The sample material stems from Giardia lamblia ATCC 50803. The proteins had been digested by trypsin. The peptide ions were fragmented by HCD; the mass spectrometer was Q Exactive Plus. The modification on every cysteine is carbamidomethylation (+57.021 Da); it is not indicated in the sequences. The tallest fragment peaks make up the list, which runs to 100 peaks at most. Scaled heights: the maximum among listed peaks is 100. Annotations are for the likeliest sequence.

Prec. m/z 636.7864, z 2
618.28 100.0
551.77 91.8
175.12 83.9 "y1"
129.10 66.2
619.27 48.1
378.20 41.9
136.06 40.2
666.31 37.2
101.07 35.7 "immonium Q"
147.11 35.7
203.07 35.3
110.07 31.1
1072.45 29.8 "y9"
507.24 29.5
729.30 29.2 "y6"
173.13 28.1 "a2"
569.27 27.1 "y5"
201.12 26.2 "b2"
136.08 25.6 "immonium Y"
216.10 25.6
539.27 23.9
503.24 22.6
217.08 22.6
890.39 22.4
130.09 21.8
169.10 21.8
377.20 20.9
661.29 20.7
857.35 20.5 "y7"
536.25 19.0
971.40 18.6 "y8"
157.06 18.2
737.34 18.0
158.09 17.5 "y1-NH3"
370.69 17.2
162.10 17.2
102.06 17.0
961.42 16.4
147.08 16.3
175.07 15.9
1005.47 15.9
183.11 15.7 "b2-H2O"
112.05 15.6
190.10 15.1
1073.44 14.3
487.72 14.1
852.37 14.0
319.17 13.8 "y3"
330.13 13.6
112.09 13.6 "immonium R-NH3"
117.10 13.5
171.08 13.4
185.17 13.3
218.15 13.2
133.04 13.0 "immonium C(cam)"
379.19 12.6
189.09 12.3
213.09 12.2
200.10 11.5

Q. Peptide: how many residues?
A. It has 11 residues.

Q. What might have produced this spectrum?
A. VTTNQCSYSGR (almost certain, 99%)

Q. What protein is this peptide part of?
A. Ribosomal protein L24A (GL50803_0019003, A8BRH7, Giardia intestinalis), residues 2 to 12.